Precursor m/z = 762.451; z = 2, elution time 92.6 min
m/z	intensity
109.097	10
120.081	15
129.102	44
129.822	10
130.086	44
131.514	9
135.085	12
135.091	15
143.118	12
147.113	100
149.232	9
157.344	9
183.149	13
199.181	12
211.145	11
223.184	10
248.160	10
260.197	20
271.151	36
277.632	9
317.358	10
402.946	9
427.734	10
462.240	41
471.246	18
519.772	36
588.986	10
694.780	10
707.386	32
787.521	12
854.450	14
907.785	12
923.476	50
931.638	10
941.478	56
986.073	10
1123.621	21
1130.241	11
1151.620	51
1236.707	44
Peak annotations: y_1 +K (147.11); y_2 +I (260.20); b_2 +NR (271.15); b_6 (707.39); b_7 +F (854.45); b_7^2+ (427.73); b_8 +S (941.48); b_8^2+ (471.25); b_9^2+ +P (519.77); b_10 +L (1151.62); y_1-18 (129.10); y_1-17 (130.09); b_8-18 (923.48); b_8-18^2+ (462.24); a_10 (1123.62); int. LP-28 (183.15); int. LP (211.15); immonium F (120.08)
Peptide candidates:
1) NRLPPEFSPLIIK: 0.99
Mods: none
Formula: C72H118N18O18
Theoretical neutral mass: 1522.8871 Da
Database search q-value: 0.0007
Organism: Mus musculus
Order not fixed by the main ion series: N1-R2, L3-E6

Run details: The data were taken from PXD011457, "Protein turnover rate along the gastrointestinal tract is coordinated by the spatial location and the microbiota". The specimen is from Mus musculus. The protease here was trypsin. MS/MS fragmentation: HCD.